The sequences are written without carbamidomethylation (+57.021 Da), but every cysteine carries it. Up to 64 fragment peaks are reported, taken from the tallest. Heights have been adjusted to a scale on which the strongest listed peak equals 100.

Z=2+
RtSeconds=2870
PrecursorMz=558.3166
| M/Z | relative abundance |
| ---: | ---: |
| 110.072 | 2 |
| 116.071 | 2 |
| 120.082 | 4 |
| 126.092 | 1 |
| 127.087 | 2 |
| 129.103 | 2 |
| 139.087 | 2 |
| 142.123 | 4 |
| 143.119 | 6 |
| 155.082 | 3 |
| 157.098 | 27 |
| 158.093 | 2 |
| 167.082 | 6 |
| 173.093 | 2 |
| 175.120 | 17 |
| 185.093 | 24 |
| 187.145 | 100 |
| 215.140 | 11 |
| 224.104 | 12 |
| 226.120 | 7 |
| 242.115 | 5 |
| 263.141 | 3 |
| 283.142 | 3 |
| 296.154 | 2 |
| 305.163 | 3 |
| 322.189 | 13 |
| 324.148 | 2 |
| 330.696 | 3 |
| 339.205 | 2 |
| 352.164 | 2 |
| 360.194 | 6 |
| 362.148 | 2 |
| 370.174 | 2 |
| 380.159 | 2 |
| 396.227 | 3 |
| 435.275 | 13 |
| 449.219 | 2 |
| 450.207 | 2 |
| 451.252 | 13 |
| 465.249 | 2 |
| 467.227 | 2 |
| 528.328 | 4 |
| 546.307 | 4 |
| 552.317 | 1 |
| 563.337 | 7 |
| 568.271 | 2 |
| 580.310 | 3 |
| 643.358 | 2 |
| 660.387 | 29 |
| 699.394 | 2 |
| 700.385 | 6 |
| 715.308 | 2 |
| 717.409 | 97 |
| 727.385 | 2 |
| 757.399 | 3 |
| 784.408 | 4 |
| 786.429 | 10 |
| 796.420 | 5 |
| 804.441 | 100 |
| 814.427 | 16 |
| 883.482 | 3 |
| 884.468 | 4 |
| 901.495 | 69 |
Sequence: TLPSGPQLFR
Confidence in the match: 99%
Other possibilities: none close
Mods: none | Formula: C51H82N14O14 | Precursor mass error: +4.6 ppm | Cleavages seen: 8 of 9 | Taxon: Homo sapiens
Fragment matches: 120.08 Imm-F | 127.09 internal GP-CO | 155.08 internal GP | 157.10 internal PS-CO | 158.09 y(1)-NH3 | 167.08 internal PS-H2O | 175.12 y(1) | 185.09 internal PS | 187.15 a(2) | 215.14 b(2) | 224.10 internal PSG-H2O | 226.12 internal PQ | 242.12 internal PSG | 283.14 internal GPQ | 305.16 y(2)-NH3 | 322.19 y(2) | 330.70 y(5)++ | 339.21 internal PQL | 370.17 internal SGPQ | 396.23 internal GPQL | 435.28 y(3) | 451.25 y(8)++ | 467.23 internal PSGPQ | 546.31 y(4)-NH3 | 563.34 y(4) | 580.31 internal PSGPQL | 643.36 y(5)-NH3 | 660.39 y(5) | 700.39 y(6)-NH3 | 717.41 y(6) | 786.43 y(7)-H2O | 804.44 y(7) | 883.48 y(8)-H2O | 884.47 y(8)-NH3 | 901.50 y(8)

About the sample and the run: The sample was prepared from Homo sapiens. MS/MS fragmentation: HCD.